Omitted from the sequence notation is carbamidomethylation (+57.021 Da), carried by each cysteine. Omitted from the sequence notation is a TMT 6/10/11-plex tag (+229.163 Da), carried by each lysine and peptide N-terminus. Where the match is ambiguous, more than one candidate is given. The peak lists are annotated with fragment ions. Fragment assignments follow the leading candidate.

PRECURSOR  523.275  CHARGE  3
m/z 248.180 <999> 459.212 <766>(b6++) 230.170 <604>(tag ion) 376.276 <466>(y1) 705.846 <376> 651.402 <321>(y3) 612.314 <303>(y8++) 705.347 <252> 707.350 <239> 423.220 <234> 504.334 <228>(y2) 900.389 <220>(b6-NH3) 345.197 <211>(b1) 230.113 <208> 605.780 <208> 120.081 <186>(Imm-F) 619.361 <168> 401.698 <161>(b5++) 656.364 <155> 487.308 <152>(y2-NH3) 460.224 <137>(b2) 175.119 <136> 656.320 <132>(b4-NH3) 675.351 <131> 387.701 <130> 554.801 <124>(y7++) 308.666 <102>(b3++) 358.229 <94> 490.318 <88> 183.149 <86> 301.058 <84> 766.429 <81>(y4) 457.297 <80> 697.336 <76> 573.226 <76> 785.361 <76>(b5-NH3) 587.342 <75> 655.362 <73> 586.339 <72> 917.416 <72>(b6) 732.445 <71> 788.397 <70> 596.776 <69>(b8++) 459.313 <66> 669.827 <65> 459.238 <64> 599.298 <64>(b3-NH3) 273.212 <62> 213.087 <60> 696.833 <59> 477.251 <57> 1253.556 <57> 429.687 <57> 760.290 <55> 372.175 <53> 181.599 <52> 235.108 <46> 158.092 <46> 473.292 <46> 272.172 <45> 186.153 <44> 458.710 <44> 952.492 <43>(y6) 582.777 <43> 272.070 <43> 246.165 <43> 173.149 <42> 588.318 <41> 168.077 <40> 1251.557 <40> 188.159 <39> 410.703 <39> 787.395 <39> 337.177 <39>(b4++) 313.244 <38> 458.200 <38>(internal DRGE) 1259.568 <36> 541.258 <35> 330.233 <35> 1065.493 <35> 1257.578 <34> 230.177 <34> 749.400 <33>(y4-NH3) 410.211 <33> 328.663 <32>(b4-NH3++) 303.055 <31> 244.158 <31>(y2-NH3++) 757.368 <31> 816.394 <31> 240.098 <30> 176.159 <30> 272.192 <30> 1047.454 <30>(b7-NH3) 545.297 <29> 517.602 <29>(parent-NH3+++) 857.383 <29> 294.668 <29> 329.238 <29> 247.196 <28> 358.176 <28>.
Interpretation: DDRGEDFQK, probability 99%
Elemental formula: C61[13C]8H108N16[15N]2O23
Share of listed intensity explained: 43%
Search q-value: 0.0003
Source protein: R3H domain containing 1 (R3hdm1, F1LNT3)
Position in protein: 244-252
Stretches of unproven order: none

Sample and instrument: Sample organism: Rattus norvegicus. Conditions of this sample: material: whole brain. enzyme=trypsin. Spectra from Orbitrap Fusion, fragmentation method HCD.